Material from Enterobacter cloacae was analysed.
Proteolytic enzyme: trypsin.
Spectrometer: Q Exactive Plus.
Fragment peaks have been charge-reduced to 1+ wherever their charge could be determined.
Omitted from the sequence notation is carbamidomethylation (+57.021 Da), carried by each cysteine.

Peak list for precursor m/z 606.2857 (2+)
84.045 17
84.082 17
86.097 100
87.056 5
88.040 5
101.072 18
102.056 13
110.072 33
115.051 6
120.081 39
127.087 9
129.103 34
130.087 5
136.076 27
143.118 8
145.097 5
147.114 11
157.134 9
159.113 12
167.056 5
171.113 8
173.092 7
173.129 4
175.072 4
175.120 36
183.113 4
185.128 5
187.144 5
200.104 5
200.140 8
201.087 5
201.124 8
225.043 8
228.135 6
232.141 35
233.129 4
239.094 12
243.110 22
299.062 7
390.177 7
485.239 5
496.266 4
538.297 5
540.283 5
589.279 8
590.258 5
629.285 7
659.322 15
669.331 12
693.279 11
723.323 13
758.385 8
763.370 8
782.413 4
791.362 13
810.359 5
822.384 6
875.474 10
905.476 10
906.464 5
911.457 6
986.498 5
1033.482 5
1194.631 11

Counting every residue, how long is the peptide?
Number of residues: 9.

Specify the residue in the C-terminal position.
Residue: arginine (R).

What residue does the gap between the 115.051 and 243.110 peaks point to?
The interval measures 128.059 and matches glutamine (Q), residue mass 128.059.

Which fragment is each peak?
{"120.081": "Imm-F", "175.120": "y1", "110.072": "Imm-H", "136.076": "Imm-Y", "243.110": "b2", "101.072": "Imm-Q", "84.045": "Imm-Q-17", "723.323": "y5", "390.177": "b3", "115.051": "b1", "822.384": "y6", "87.056": "a1", "485.239": "y7^2", "496.266": "y4-64"}

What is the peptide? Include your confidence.
(+43.01)-AQFVYTM(+15.99)HR (probable)

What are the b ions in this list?
b1, b2 and b3.

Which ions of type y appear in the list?
y1, y5, y6 and y7.

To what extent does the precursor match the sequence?
Compared with the calculated m/z (606.2849), the error amounts to +1.3 ppm.